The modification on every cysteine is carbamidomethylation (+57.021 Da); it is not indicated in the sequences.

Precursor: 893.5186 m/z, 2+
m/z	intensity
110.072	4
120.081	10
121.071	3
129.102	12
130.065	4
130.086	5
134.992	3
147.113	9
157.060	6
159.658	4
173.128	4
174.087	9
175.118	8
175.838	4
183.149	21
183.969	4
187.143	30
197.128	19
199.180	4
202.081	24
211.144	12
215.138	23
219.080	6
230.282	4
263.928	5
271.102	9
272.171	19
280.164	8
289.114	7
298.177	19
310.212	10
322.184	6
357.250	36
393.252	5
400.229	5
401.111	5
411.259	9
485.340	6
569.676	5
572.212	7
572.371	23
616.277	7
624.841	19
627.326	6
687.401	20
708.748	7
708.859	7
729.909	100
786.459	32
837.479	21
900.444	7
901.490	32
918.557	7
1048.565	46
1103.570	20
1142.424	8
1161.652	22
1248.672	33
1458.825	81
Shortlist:
* LTLPLSLFDVDSKPLK (99%)
Elemental formula: C84H140N18O24 | Calculated mass: 1785.0288 Da | Matched intensity: 71% | Bonds covered: 12 of 15 | Organism: Homo sapiens | Precursor neutral mass: 1785.023 Da | Residues whose order the peaks leave open: L1-T2, P4-L5, P14-L15
Ions assigned: {"120.08": "F immonium", "129.10": "y1-H2O", "130.09": "y1-NH3", "147.11": "y1", "183.15": "internal-LP-CO", "187.14": "a2", "197.13": "b2-H2O", "211.14": "internal-LP", "215.14": "b2", "280.16": "internal-PLS-H2O", "298.18": "internal-PLS", "310.21": "b3-H2O", "357.25": "y3", "411.26": "internal-LPLS", "485.34": "y4", "572.37": "y5", "624.84": "y11²⁺", "687.40": "y6", "729.91": "y13²⁺", "786.46": "y7", "901.49": "y8", "1048.57": "y9", "1161.65": "y10", "1248.67": "y11", "1458.83": "y13"}

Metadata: Taxonomy: Homo sapiens. The spectra were recorded with HCD fragmentation.